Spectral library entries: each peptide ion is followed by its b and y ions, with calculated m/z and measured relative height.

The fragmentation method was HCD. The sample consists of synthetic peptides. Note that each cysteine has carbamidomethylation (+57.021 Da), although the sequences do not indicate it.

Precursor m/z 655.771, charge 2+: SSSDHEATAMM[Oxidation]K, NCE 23
moz: 147.113 rel_int: 390 annotation: y1; moz: 294.148 rel_int: 220 annotation: y2; moz: 467.710 rel_int: 1000 annotation: y8^2; moz: 496.226 rel_int: 190 annotation: y4; moz: 514.189 rel_int: 310 annotation: b5
moz: 525.223 rel_int: 170 annotation: y9^2; moz: 568.739 rel_int: 690 annotation: y10^2; moz: 597.273 rel_int: 330 annotation: y5; moz: 643.232 rel_int: 390 annotation: b6; moz: 668.311 rel_int: 470 annotation: y6
moz: 714.269 rel_int: 160 annotation: b7; moz: 797.353 rel_int: 520 annotation: y7; moz: 815.317 rel_int: 270 annotation: b8; moz: 886.354 rel_int: 240 annotation: b9; moz: 934.412 rel_int: 220 annotation: y8
moz: 1017.394 rel_int: 460 annotation: b10; moz: 1164.430 rel_int: 310 annotation: b11

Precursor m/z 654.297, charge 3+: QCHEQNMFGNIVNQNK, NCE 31
moz: 147.113 rel_int: 110 annotation: y1; moz: 261.156 rel_int: 170 annotation: y2; moz: 342.132 rel_int: 30 annotation: b5^2; moz: 389.214 rel_int: 130 annotation: y3; moz: 399.153 rel_int: 640 annotation: b6^2
moz: 426.155 rel_int: 60 annotation: b3; moz: 464.674 rel_int: 160 annotation: b7^2; moz: 503.257 rel_int: 660 annotation: y4; moz: 555.198 rel_int: 70 annotation: b4; moz: 566.719 rel_int: 30 annotation: b9^2
moz: 602.326 rel_int: 1000 annotation: y5; moz: 623.740 rel_int: 80 annotation: b10^2; moz: 680.282 rel_int: 30 annotation: b11^2; moz: 683.257 rel_int: 110 annotation: b5; moz: 715.410 rel_int: 240 annotation: y6
moz: 797.299 rel_int: 420 annotation: b6; moz: 829.453 rel_int: 190 annotation: y7; moz: 886.474 rel_int: 860 annotation: y8; moz: 928.340 rel_int: 380 annotation: b7; moz: 1033.542 rel_int: 380 annotation: y9
moz: 1075.408 rel_int: 60 annotation: b8; moz: 1132.430 rel_int: 30 annotation: b9; moz: 1246.473 rel_int: 80 annotation: b10

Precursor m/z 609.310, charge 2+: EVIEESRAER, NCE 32
moz: 175.119 rel_int: 1000 annotation: y1; moz: 229.118 rel_int: 720 annotation: b2; moz: 304.162 rel_int: 70 annotation: y2; moz: 309.670 rel_int: 440 annotation: y5^2; moz: 342.202 rel_int: 120 annotation: b3
moz: 374.191 rel_int: 380 annotation: y6^2; moz: 375.199 rel_int: 210 annotation: y3; moz: 438.712 rel_int: 110 annotation: y7^2; moz: 471.245 rel_int: 70 annotation: b4; moz: 495.254 rel_int: 470 annotation: y8^2
moz: 531.300 rel_int: 40 annotation: y4; moz: 544.788 rel_int: 660 annotation: y9^2; moz: 618.332 rel_int: 140 annotation: y5; moz: 747.374 rel_int: 100 annotation: y6; moz: 843.421 rel_int: 110 annotation: b7
moz: 876.417 rel_int: 230 annotation: y7; moz: 914.458 rel_int: 60 annotation: b8; moz: 989.501 rel_int: 190 annotation: y8; moz: 1043.500 rel_int: 570 annotation: b9

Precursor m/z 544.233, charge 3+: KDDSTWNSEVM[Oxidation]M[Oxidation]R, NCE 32
moz: 175.119 rel_int: 110 annotation: y1; moz: 235.099 rel_int: 60 annotation: y3^2; moz: 244.129 rel_int: 120 annotation: b2; moz: 284.633 rel_int: 180 annotation: y4^2; moz: 322.154 rel_int: 180 annotation: y2
moz: 349.154 rel_int: 30 annotation: y5^2; moz: 359.156 rel_int: 130 annotation: b3; moz: 367.161 rel_int: 90 annotation: b6^2; moz: 392.670 rel_int: 100 annotation: y6^2; moz: 424.183 rel_int: 40 annotation: b7^2
moz: 446.188 rel_int: 90 annotation: b4; moz: 449.691 rel_int: 50 annotation: y7^2; moz: 467.699 rel_int: 110 annotation: b8^2; moz: 469.190 rel_int: 730 annotation: y3; moz: 532.220 rel_int: 30 annotation: b9^2
moz: 547.236 rel_int: 660 annotation: b5; moz: 568.258 rel_int: 1000 annotation: y4; moz: 697.301 rel_int: 400 annotation: y5; moz: 733.315 rel_int: 360 annotation: b6; moz: 784.333 rel_int: 400 annotation: y6
moz: 847.358 rel_int: 180 annotation: b7; moz: 898.376 rel_int: 140 annotation: y7; moz: 934.390 rel_int: 70 annotation: b8; moz: 1063.433 rel_int: 70 annotation: b9

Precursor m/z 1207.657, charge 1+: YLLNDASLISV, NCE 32
moz: 205.118 rel_int: 60 annotation: y2; moz: 277.155 rel_int: 1000 annotation: b2; moz: 390.239 rel_int: 570 annotation: b3; moz: 504.282 rel_int: 180 annotation: b4; moz: 619.309 rel_int: 480 annotation: b5
moz: 690.346 rel_int: 250 annotation: b6; moz: 704.383 rel_int: 50 annotation: y7; moz: 777.378 rel_int: 500 annotation: b7; moz: 890.462 rel_int: 270 annotation: b8; moz: 1003.546 rel_int: 60 annotation: b9

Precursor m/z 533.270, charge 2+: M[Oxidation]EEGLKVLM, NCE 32
moz: 150.058 rel_int: 1000 annotation: y1; moz: 263.142 rel_int: 780 annotation: y2; moz: 277.085 rel_int: 570 annotation: b2; moz: 352.668 rel_int: 40 annotation: b6^2; moz: 362.211 rel_int: 30 annotation: y3
moz: 402.202 rel_int: 160 annotation: b7^2; moz: 406.128 rel_int: 380 annotation: b3; moz: 458.744 rel_int: 50 annotation: b8^2; moz: 463.149 rel_int: 180 annotation: b4; moz: 490.306 rel_int: 260 annotation: y4
moz: 576.233 rel_int: 380 annotation: b5; moz: 603.390 rel_int: 60 annotation: y5; moz: 660.411 rel_int: 340 annotation: y6; moz: 704.328 rel_int: 300 annotation: b6; moz: 789.454 rel_int: 360 annotation: y7
moz: 803.397 rel_int: 830 annotation: b7; moz: 916.481 rel_int: 270 annotation: b8; moz: 918.496 rel_int: 120 annotation: y8

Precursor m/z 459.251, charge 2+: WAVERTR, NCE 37
moz: 175.119 rel_int: 1000 annotation: y1; moz: 258.124 rel_int: 853 annotation: b2; moz: 276.167 rel_int: 394 annotation: y2; moz: 281.159 rel_int: 33 annotation: y4^2; moz: 330.693 rel_int: 213 annotation: y5^2
moz: 357.192 rel_int: 49 annotation: b3; moz: 366.212 rel_int: 606 annotation: y6^2; moz: 432.268 rel_int: 197 annotation: y3; moz: 561.310 rel_int: 180 annotation: y4; moz: 642.336 rel_int: 164 annotation: b5
moz: 660.379 rel_int: 558 annotation: y5; moz: 731.416 rel_int: 721 annotation: y6; moz: 743.383 rel_int: 33 annotation: b6

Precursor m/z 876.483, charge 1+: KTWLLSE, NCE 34
moz: 148.060 rel_int: 100 annotation: y1; moz: 230.150 rel_int: 310 annotation: b2; moz: 235.092 rel_int: 350 annotation: y2; moz: 348.177 rel_int: 270 annotation: y3; moz: 416.229 rel_int: 440 annotation: b3
moz: 461.261 rel_int: 70 annotation: y4; moz: 529.313 rel_int: 1000 annotation: b4; moz: 642.397 rel_int: 860 annotation: b5; moz: 647.340 rel_int: 100 annotation: y5; moz: 729.429 rel_int: 190 annotation: b6
moz: 748.388 rel_int: 10 annotation: y6